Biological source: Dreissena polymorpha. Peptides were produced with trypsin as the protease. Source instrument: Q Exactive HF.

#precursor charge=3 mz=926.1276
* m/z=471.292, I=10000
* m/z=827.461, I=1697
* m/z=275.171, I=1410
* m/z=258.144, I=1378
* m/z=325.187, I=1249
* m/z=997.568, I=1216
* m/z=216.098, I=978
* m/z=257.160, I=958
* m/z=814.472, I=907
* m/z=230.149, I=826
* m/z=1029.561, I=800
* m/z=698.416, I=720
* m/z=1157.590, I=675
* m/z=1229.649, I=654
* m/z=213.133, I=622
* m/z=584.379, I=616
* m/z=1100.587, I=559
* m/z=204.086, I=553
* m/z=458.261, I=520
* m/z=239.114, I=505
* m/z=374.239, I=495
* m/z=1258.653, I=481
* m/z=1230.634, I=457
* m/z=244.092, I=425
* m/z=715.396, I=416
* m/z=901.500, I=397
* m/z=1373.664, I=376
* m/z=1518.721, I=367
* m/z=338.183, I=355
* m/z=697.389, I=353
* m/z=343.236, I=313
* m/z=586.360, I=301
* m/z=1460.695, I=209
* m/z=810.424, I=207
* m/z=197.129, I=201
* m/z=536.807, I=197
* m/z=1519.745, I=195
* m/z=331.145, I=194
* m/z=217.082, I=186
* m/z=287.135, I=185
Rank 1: TKLDKEVSQAESSDTC(+57.02)AVENIPVQK
ID confidence: high
Elemental formula: C115H194N32O45S | Calculated mass: 2775.3597 Da | Share of listed intensity explained: 91% | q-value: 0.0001 | Neutral mass: 2775.361 Da | Order taken from the database: T1-K2, A17-V18, Q24-K25
Annotation: internal PV (197.129), internal SQ (216.098), internal ES (217.082), b2 (230.149), internal EN (244.092), y2-18 (257.160), y2-17 (258.144), y2 (275.171), internal SQA (287.135), internal NIP (325.187), internal C(+57.02)AV (331.145), b3 (343.236), y3 (374.239), b4 (458.261), y4 (471.292), y5 (584.379), b5 (586.360), b6-18 (697.389), y6 (698.416), b6 (715.396), y7-17 (810.424), b7 (814.472), y7 (827.461), b8 (901.500), y9 (997.568), b9 (1029.561), b10 (1100.587), y10 (1157.590), b11 (1229.649), y11 (1258.653), y12 (1373.664), y13 (1460.695), b14 (1518.721)